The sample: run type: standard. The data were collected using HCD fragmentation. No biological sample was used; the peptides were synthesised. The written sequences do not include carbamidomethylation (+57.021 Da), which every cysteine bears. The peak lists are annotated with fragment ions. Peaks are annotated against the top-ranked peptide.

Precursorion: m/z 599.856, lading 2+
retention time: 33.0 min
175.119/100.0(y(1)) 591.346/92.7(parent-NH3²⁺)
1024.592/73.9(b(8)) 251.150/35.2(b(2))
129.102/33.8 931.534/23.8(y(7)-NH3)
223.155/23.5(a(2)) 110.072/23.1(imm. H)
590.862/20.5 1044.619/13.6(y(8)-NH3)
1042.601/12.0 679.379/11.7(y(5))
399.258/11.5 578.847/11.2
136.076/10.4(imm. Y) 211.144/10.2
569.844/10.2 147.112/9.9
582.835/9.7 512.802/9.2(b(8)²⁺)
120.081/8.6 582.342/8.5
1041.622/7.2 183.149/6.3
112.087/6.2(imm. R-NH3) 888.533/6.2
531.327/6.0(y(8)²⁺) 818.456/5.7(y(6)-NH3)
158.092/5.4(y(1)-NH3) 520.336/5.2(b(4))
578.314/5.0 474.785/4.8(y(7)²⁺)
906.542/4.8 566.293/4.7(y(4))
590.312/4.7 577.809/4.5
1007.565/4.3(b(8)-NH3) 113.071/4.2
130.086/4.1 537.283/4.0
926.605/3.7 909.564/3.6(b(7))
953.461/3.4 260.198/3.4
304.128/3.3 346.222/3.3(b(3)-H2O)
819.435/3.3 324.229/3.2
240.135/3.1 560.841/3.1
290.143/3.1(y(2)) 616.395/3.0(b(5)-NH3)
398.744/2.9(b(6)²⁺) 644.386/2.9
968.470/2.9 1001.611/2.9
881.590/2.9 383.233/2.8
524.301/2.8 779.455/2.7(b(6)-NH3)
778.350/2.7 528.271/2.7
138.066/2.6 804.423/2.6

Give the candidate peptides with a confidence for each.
{"HLLRLYLDR": "almost certain"}

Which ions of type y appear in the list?
y1, y2, y4, y5, y7 and y8.